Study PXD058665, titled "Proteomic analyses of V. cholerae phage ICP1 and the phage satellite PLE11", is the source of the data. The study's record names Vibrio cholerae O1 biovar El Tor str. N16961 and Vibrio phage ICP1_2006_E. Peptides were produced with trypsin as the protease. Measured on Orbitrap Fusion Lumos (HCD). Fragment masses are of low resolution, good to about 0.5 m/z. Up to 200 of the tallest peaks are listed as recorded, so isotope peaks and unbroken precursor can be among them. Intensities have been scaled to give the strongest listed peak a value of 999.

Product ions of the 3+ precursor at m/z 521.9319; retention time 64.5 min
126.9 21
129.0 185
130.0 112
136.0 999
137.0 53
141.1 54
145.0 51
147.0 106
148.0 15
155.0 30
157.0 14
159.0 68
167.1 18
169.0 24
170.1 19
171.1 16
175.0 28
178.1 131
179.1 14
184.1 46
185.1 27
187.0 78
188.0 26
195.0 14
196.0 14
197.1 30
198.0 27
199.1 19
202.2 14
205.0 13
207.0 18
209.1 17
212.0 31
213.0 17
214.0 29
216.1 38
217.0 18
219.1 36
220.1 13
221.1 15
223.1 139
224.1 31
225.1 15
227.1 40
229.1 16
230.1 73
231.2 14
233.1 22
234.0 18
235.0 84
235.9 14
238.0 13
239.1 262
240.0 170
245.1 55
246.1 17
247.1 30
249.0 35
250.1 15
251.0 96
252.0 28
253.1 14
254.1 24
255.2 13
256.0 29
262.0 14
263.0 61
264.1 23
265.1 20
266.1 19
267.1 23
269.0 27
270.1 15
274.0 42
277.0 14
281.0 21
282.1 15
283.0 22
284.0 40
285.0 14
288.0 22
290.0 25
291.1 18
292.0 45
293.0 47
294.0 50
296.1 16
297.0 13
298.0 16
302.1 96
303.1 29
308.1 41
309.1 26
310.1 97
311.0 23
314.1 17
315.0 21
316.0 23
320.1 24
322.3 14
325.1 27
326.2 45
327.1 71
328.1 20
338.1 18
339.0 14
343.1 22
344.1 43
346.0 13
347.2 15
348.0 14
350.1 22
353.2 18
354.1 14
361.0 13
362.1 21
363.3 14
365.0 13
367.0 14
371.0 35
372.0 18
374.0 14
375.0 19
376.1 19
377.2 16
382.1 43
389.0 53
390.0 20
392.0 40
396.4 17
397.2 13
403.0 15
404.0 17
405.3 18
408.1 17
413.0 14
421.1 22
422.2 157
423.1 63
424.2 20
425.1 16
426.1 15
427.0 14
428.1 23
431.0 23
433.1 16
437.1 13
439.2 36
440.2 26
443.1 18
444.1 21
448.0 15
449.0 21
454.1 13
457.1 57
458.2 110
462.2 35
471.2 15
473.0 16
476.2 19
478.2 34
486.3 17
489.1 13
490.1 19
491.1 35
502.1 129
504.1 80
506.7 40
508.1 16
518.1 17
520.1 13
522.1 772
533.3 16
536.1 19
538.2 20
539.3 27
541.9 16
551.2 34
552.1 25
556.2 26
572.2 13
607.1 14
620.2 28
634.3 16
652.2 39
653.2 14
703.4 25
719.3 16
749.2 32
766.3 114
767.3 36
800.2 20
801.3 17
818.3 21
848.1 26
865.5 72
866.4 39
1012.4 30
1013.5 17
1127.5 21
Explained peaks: y1-H2O+ (129.0), Y immonium (136.0), y1+ (147.0), a2+ (223.1), b2+ (251.0), b3-H2O+ (290.0), b3+ (308.1), y2+ (310.1), y5+ (652.2), y5+ M+1 (653.2), y6+ (766.3), y6+ M+1 (767.3), y7+ (865.5), y7+ M+1 (866.4), y9+ (1127.5)
Possible identities:
1. YSGEDFVNTKLYK (99%)
Molecular formula: C72H106N16O23
Monoisotopic mass: 1562.7617 Da
Mass error: +7.8 ppm
Intensity explained: 24%
Bond coverage: 8 of 12
From protein: Putative baseplate component (ORF73, F1D195)
Location: 410-422
Neutral mass: 1562.774 Da